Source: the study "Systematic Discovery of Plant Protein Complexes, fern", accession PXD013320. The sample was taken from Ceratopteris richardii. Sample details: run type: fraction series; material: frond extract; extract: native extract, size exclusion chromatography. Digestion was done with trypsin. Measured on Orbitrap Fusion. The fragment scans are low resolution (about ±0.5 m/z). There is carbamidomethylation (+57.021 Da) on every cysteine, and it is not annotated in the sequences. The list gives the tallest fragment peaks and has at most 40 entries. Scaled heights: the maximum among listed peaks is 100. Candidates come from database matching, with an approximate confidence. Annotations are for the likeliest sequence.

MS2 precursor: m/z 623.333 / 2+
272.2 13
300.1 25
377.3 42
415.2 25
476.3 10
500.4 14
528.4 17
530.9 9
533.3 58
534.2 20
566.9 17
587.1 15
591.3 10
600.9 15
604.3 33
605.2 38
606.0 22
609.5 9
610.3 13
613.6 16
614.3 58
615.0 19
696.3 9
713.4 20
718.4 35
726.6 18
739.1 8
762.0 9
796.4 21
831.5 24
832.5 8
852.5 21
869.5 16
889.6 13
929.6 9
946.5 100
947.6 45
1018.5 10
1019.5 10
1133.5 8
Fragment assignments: 377.3 y3, 476.3 y4, 533.3 y5, 604.3 y6, 718.4 y7, 831.5 y8, 946.5 y9, 566.9 y10^2+, 300.1 b2, 415.2 b3, 528.4 b4, 713.4 b6, 869.5 b8, 929.6 y9-NH3, 696.3 b6-NH3, 852.5 b8-NH3, 272.2 a2, 500.4 a4, 614.3 precursor-H2O^2+, 534.2 y5 iso1, 832.5 y8 iso1, 947.6 y9 iso1
Rank 1: LWDLNAGVTTR, 99%
Chemical formula: C55H88N16O17 | Calculated mass: 1244.6513 Da | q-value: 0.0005 | Residues whose order the peaks leave open: T9-R11